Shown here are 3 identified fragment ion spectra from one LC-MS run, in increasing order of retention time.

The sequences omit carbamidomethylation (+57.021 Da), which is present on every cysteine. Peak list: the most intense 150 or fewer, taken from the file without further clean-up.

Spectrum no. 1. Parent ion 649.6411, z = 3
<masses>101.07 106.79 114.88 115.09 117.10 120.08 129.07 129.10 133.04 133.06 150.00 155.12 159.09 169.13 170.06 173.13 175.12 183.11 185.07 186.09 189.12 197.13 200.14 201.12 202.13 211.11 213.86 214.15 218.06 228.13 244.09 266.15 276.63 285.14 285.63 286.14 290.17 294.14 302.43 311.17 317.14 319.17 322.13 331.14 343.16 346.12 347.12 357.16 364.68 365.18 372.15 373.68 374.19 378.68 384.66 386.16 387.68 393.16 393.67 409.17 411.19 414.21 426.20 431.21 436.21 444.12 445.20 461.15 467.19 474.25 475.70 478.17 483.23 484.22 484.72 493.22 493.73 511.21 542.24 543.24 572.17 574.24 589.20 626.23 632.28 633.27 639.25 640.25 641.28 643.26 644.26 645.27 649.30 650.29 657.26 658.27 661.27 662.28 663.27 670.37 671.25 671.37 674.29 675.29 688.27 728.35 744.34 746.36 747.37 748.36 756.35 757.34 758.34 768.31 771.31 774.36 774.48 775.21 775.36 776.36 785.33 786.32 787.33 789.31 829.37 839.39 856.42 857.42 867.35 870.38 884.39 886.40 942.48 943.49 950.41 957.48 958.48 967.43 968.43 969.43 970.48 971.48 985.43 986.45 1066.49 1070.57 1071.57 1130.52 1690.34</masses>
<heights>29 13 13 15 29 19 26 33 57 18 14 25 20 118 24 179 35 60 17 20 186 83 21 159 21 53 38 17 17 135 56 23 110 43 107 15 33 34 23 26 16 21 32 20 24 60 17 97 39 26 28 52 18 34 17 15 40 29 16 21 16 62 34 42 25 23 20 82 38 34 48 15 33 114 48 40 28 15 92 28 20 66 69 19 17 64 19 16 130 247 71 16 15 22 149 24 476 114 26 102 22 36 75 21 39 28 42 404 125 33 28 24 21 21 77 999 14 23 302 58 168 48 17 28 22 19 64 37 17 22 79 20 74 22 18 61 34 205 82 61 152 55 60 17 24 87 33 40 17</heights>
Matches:
  RQECSIPVCGQDQVTVA (secure)
Source protein: Prothrombin (F2, P00734)
Protein positions: 178-194
Organism: Homo sapiens
Termini: one end was not made by the enzyme
Ion assignments: 189.12: y2; 290.17: y3; 414.21: b3; 574.24: b4; 661.27: b5; 331.14: b5++; 774.36: b6; 387.68: b6++; 436.21: b7++; 970.48: b8; 1130.52: b9; 829.37: b14++; 643.26: b5-H2O; 322.13: b5-H2O++; 756.35: b6-H2O; 757.34: b6-NH3; 378.68: b6-H2O++; 633.27: a5; 746.36: a6; 942.48: a8; 343.16: int(DQV); 346.12: int(CGQ); 357.16: int(PVC); 372.15: int(QDQ); 461.15: int(CGQD); 542.24: int(PVCGQ); 657.26: int(PVCGQD); 101.07: Imm-Q; 133.04: Imm-C(cam); 644.26: b5-H2O iso1; 645.27: b5-H2O iso2; 658.27: int(PVCGQD) iso1; 662.28: b5 iso1; 663.27: b5 iso2; 747.37: a6 iso1; 775.36: b6 iso1; 943.49: a8 iso1; 971.48: b8 iso1

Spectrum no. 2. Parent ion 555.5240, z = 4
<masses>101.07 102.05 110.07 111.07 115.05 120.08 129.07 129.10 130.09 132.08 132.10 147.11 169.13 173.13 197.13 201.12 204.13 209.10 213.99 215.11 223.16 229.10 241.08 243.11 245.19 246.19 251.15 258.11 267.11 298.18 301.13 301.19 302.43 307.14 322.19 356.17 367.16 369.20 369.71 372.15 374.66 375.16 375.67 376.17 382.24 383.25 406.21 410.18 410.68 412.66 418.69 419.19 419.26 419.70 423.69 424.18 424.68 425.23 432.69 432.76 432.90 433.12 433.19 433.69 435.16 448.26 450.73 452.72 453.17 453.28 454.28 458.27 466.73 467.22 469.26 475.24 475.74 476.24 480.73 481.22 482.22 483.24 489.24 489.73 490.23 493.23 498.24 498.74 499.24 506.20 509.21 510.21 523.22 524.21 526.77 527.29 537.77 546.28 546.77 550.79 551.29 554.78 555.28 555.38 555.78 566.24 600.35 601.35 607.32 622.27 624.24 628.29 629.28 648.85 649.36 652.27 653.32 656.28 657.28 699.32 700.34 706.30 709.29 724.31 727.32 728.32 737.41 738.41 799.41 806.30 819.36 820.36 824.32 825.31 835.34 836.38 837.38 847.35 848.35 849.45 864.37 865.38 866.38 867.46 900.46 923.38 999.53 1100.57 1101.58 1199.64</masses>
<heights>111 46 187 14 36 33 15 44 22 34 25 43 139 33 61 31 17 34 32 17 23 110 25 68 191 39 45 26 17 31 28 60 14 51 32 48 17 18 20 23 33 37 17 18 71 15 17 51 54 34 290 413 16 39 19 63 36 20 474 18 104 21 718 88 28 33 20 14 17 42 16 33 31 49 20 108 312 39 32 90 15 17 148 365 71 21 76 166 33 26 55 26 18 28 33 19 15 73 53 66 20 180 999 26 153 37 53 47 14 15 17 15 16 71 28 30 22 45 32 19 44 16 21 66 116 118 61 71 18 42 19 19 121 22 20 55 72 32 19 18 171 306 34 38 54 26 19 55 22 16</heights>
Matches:
  EAHDAQGDVPVTVTVHDFPGK (secure)
Source protein: Complement C3 (C3, P01024)
Protein positions: 45-65
Organism: Homo sapiens
Termini: one end was not made by the enzyme
Ion assignments: 147.11: y1; 204.13: y2; 301.19: y3; 448.26: y4; 700.34: y6; 799.41: y7; 900.46: y8; 450.73: y8++; 999.53: y9; 1100.57: y10; 550.79: y10++; 1199.64: y11; 648.85: y12++; 432.90: y12+++; 453.17: b4; 524.21: b5; 652.27: b6; 709.29: b7; 824.32: b8; 412.66: b8++; 923.38: b9; 129.10: y1-H2O; 130.09: y1-NH3; 435.16: b4-H2O; 506.20: b5-H2O; 806.30: b8-H2O; 102.05: a1; 101.07: Imm-Q; 110.07: Imm-H; 120.08: Imm-F; 111.07: Imm-H iso1; 551.29: y10++ iso1; 1101.58: y10 iso1

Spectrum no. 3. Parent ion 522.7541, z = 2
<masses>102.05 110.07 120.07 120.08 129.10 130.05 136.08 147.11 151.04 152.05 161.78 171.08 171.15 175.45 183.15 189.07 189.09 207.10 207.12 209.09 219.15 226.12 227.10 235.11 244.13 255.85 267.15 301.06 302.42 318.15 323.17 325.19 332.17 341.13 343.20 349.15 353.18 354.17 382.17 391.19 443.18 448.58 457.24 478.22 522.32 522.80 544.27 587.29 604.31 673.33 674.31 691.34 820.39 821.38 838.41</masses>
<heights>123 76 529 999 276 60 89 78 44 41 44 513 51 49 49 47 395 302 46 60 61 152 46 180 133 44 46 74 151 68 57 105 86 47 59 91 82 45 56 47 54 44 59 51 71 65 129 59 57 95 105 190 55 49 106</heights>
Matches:
  DKVNSFFST (secure)
Source protein: Apolipoprotein A-IV (APOA4, P06727)
Protein positions: 349-357
Organism: Homo sapiens
Termini: one end was not made by the enzyme
Ion assignments: 120.07: y1; 207.10: y2; 354.17: y3; 244.13: b2; 343.20: b3; 457.24: b4; 544.27: b5; 691.34: b6; 838.41: b7; 102.05: y1-H2O; 189.09: y2-H2O; 226.12: b2-H2O; 227.10: b2-NH3; 325.19: b3-H2O; 673.33: b6-H2O; 674.31: b6-NH3; 820.39: b7-H2O; 821.38: b7-NH3; 235.11: int(SF); 349.15: int(NSF); 382.17: int(SFF); 120.08: Imm-F

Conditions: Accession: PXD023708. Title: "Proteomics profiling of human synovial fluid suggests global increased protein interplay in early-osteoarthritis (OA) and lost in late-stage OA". This sample is of Homo sapiens origin. Conditions of this sample: material: synovial fluid; clinical group: knee osteoarthritis. Digestion enzyme: trypsin. The spectra come from Q Exactive HF-X, and fragmentation was by HCD.